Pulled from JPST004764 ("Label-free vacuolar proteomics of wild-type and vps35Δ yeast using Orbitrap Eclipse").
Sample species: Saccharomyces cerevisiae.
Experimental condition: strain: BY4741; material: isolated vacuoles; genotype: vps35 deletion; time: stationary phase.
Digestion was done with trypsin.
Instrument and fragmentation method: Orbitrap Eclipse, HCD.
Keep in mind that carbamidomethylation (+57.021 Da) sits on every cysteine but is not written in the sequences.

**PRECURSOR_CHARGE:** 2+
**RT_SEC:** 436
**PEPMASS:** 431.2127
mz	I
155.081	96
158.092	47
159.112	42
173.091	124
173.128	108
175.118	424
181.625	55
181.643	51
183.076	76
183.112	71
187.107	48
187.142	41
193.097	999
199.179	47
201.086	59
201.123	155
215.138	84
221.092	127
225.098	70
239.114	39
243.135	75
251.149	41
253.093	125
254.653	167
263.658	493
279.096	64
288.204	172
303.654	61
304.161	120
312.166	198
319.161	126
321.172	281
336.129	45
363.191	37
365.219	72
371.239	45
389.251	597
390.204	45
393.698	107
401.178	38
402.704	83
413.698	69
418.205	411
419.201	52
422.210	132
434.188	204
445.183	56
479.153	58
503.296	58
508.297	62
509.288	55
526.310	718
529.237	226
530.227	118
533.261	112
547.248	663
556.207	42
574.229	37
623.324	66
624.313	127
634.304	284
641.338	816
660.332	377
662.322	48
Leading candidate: GYDHTIR
Chance of being right: 0.99
Formula: C37H56N12O12; Theoretical neutral mass: 860.4141 Da; Error: -3.7 ppm; Intensity explained: 59%; Backbone bonds with an ion: 6 of 6; Species: Saccharomyces cerevisiae; Neutral mass: 860.411 Da; Peptide ends: one end was not made by the enzyme
Matched peaks: y_1 +R (175.118); y_2 +I (288.204); y_3 +T (389.251); y_4 +H (526.310); y_4(2+) (263.658); y_5 +D (641.338); y_5(2+) (321.172); y_6(2+) +Y (402.704); b_2 +GY (221.092); b_5 +DHT (574.229); y_1-NH3 (158.092); y_3-H2O (371.239); y_4-H2O (508.297); y_4-NH3 (509.288); y_4-H2O(2+) (254.653); y_5-H2O (623.324); y_5-NH3 (624.313); y_5-H2O(2+) (312.166); y_6-H2O(2+) (393.698); a_2 (193.097); parent-H2O(2+) (422.210); int TI-CO (187.142); int TI (215.138); int DH-CO (225.098); int HT (239.114); int DH (253.093); int YD (279.096)